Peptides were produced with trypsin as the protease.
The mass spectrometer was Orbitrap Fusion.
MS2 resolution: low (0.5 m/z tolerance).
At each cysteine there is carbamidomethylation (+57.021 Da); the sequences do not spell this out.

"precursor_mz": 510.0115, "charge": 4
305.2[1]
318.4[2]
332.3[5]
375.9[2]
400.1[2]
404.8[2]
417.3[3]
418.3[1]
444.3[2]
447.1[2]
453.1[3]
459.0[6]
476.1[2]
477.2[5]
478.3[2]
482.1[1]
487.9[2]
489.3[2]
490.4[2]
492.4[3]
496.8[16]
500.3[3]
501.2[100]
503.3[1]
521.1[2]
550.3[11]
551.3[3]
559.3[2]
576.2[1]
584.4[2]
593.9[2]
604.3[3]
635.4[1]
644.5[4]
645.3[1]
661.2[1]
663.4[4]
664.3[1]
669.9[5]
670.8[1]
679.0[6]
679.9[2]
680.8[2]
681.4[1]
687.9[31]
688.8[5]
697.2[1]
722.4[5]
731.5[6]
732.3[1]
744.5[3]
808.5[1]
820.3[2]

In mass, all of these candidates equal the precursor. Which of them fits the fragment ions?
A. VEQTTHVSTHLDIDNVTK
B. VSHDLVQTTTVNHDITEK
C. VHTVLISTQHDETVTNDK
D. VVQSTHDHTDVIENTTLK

Selected: C, VHTVLISTQHDETVTNDK.

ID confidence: 0.99
Fragment matches: 477.2 is y4; 644.5 is y11++; 687.9 is y12++ +S; 744.5 is y13++ +I; 496.8 is y13+++; 550.3 is b5; 663.4 is b6 +I; 332.3 is b6++; 490.4 is b9++ +STQ; 731.5 is b13++; 478.3 is y4 isotope; 551.3 is b5 isotope; 664.3 is b6 isotope